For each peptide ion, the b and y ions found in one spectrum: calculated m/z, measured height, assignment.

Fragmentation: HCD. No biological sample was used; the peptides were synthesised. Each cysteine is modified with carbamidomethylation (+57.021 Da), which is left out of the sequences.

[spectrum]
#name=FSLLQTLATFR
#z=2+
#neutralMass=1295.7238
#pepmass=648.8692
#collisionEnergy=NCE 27
175.119; 11.00 <y1>
235.108; 16.00 <b2>
348.192; 27.00 <b3>
461.276; 11.00 <b4>
494.272; 13.00 <y4>
531.819; 10.00 <y9^2>
589.334; 9.00 <b5>
607.356; 16.00 <y5>
708.404; 79.98 <y6>
836.462; 100.00 <y7>
949.547; 26.00 <y8>
1062.631; 8.00 <y9>

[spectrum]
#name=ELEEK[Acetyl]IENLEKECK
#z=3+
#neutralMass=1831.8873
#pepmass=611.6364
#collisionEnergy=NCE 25
147.113; 1.00 <y1>
243.134; 12.00 <b2>
307.143; 5.00 <y2>
403.707; 3.00 <y6^2>
436.186; 1.00 <y3>
460.729; 14.00 <y7^2>
525.250; 83.98 <y8^2>
564.281; 3.00 <y4>
581.792; 93.99 <y9^2>
635.314; 5.00 <b10^2>
666.845; 75.00 <y10^2>
693.324; 4.00 <y5>
731.366; 85.01 <y11^2>
795.888; 100.00 <y12^2>
806.408; 4.00 <y6>
852.430; 7.00 <y13^2>
920.451; 4.00 <y7>
1049.493; 5.00 <y8>
1162.577; 3.00 <y9>

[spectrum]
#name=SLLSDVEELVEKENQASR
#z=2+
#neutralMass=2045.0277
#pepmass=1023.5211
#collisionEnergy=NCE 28
175.119; 10.00 <y1>
201.123; 32.01 <b2>
262.151; 9.00 <y2>
314.207; 15.00 <b3>
333.188; 12.00 <y3>
401.239; 7.00 <b4>
461.247; 6.00 <y4>
516.266; 20.00 <b5>
575.290; 32.01 <y5>
615.335; 18.01 <b6>
651.836; 7.00 <y11^2>
704.332; 41.99 <y6>
716.357; 15.00 <y12^2>
744.377; 13.00 <b7>
765.892; 52.00 <y13^2>
823.405; 22.00 <y14^2>
832.427; 58.98 <y7>
866.921; 73.00 <y15^2>
873.420; 32.01 <b8>
923.463; 79.98 <y16^2>
961.470; 100.00 <y8>
980.005; 6.00 <y17^2>
986.504; 27.00 <b9>
1060.538; 75.00 <y9>
1085.573; 14.00 <b10>
1173.622; 47.00 <y10>
1214.615; 8.00 <b11>
1302.665; 43.99 <y11>
1431.707; 58.98 <y12>
1471.753; 13.00 <b13>
1530.776; 11.00 <y13>
1585.796; 5.00 <b14>
1645.803; 12.00 <y14>
1732.835; 18.01 <y15>
1845.919; 3.00 <y16>

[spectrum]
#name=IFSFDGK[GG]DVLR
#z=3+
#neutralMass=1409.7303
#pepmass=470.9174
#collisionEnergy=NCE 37
175.119; 47.00 <y1>
261.160; 17.00 <b2>
288.203; 33.01 <y2>
348.192; 2.00 <b3>
372.722; 10.00 <y5^2>
387.271; 50.98 <y3>
401.233; 8.00 <y6^2>
458.746; 5.00 <y7^2>
495.260; 2.00 <b4>
502.298; 100.00 <y4>
532.280; 5.00 <y8^2>
575.796; 4.00 <y9^2>
744.436; 31.01 <y5>
801.458; 83.98 <y6>
916.485; 99.02 <y7>
1063.553; 20.00 <y8>
1150.585; 12.00 <y9>

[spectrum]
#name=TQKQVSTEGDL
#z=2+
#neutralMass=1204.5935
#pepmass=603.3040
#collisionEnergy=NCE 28
132.102; 68.02 <y1>
230.114; 83.98 <b2>
247.129; 56.98 <y2>
304.150; 26.00 <y3>
358.208; 16.00 <b3>
433.193; 25.00 <y4>
451.733; 13.00 <b8^2>
480.243; 9.00 <b9^2>
486.267; 34.01 <b4>
534.241; 17.00 <y5>
537.757; 75.98 <b10^2>
585.336; 100.00 <b5>
621.273; 41.99 <y6>
672.367; 26.00 <b6>
720.341; 12.00 <y7>
773.415; 20.00 <b7>
848.400; 6.00 <y8>
902.458; 24.00 <b8>
959.479; 16.00 <b9>
976.495; 77.00 <y9>
1074.506; 47.00 <b10>

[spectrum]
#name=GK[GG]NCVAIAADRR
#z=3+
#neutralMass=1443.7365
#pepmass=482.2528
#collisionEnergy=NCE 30
166.114; 8.00 <y2^2>
175.119; 3.00 <y1>
294.664; 1.00 <y5^2>
300.167; 4.00 <b2>
331.220; 6.00 <y2>
351.206; 2.00 <y6^2>
386.725; 5.00 <y7^2>
414.210; 1.00 <b3>
436.259; 7.00 <y8^2>
516.274; 18.01 <y9^2>
517.284; 3.00 <y4>
573.296; 100.00 <y10^2>
588.321; 1.00 <y5>
694.365; 2.00 <y11^2>
744.346; 1.00 <b6>

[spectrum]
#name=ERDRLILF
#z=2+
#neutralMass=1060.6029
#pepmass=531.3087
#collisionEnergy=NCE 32
166.086; 33.33 <y1>
279.143; 18.75 <b4^2>
279.170; 39.58 <y2>
286.151; 10.42 <b2>
335.685; 10.42 <b5^2>
392.227; 39.58 <b6^2>
401.178; 20.84 <b3>
448.769; 72.90 <b7^2>
466.787; 100.00 <y7^2>
557.279; 4.17 <b4>
661.440; 29.17 <y5>
776.466; 22.91 <y6>
783.447; 4.17 <b6>

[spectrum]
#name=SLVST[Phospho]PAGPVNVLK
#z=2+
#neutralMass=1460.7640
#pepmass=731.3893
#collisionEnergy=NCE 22
147.113; 16.00 <y1>
201.123; 38.99 <b2>
260.197; 13.00 <y2>
300.192; 46.00 <b3>
387.224; 15.00 <b4>
473.308; 16.00 <y4>
581.797; 32.01 <y11^2>
631.331; 97.02 <y12^2>
669.429; 18.99 <y6>
726.451; 31.01 <y7>
736.328; 14.00 <b7>
894.541; 100.00 <y9>
1075.555; 16.00 <y10>
1162.587; 64.01 <y11>
1202.582; 17.00 <b12>
1315.666; 12.00 <b13>